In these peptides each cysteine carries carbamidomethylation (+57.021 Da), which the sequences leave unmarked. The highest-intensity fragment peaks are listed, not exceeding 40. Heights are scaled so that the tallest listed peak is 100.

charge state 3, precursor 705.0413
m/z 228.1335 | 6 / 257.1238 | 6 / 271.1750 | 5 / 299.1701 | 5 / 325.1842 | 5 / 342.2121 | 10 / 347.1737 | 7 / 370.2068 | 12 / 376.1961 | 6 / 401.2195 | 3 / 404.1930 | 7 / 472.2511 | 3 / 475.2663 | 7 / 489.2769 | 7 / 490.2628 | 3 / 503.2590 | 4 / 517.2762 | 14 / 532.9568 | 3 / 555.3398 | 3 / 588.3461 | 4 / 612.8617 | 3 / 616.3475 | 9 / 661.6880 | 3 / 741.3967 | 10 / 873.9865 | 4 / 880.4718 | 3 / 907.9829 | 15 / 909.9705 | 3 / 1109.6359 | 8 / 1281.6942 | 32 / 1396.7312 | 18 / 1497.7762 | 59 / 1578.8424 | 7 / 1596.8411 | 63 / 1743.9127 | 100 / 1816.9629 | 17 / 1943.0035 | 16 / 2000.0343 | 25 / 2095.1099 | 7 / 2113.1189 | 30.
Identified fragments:
m/z 741.3967: y7
m/z 1109.6359: y10 +VIR
m/z 555.3398: y10^2+
m/z 1281.6942: y12 +GD
m/z 1396.7312: y13 +D
m/z 1497.7762: y14 +T
m/z 1596.8411: y15 +V
m/z 1743.9127: y16 +F
m/z 907.9829: y17^2+ +A
m/z 1943.0035: y19 +GA
m/z 2000.0343: y20 +G
m/z 228.1335: b3 +LGG
m/z 299.1701: b4 +A
m/z 370.2068: b5 +A
m/z 517.2762: b6 +F
m/z 616.3475: b7 +V
m/z 880.4718: y8-17
m/z 1578.8424: y15-18
m/z 271.1750: a4
m/z 342.2121: a5
m/z 588.3461: a7
m/z 2113.1189: prec
m/z 257.1238: internal-QQ
m/z 347.1737: internal-GAAF
Likeliest peptide: LGGAAFVTDGDVIRPAQQAAR 99%
PTMs: none
Chemical formula: C91H149N29O29
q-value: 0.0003
Measured neutral mass: 2112.102 Da
Termini: one end was not made by the enzyme
Order not shown by the fragments: G10-D11, V12-R14, P15-R21

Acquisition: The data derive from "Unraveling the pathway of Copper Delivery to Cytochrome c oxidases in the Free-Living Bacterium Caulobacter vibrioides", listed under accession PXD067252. Sample species: Caulobacter vibrioides NA1000. Sample conditions: strain: NA1000; material: whole cells. Enzyme used for proteolysis: trypsin. Note that the instrument was timsTOF Pro.